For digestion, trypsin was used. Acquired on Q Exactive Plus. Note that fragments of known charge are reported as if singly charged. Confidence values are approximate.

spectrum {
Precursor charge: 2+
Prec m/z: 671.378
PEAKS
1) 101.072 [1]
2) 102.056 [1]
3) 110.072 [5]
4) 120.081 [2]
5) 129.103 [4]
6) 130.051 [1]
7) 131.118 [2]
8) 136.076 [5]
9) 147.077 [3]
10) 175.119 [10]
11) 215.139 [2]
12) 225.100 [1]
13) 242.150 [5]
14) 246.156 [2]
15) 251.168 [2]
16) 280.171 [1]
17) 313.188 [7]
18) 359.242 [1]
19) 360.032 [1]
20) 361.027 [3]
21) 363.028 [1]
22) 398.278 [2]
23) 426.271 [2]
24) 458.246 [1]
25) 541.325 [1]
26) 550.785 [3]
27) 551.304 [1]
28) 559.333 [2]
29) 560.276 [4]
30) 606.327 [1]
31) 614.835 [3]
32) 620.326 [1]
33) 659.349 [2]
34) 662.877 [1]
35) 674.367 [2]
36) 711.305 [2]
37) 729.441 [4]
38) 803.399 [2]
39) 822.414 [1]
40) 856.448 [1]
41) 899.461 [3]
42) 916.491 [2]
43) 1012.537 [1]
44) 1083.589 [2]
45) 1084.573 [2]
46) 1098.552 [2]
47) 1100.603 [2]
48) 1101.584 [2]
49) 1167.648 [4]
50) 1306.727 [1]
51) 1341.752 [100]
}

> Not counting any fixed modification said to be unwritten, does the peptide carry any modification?
No, none.

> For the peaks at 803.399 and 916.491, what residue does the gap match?
Difference 113.092, in line with leucine or isoleucine (L/I) (residue mass 113.084).

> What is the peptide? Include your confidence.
{"IQAIIEDIRDR": "99%"}

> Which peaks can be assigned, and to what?
101.072,immonium Q
102.056,immonium E
175.119,y1
242.150,b2
313.188,b3
398.278,a4
426.271,b4
541.325,y4-H2O
559.333,y4
606.327,y10-NH3^2
614.835,y10^2
662.877,prec-NH3^2
674.367,y5
803.399,y6
899.461,y7-NH3
916.491,y7
1012.537,y8-NH3
1083.589,y9-NH3
1100.603,y9
1167.648,b10
1341.752,prec

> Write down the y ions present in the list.
y1, y4, y5, y6, y7, y9 and y10.

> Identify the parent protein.
Protein translocase subunit SecA (secA, A0A6S5JML9), residues 435 to 445.

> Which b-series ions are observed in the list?
b2, b3, b4 and b10.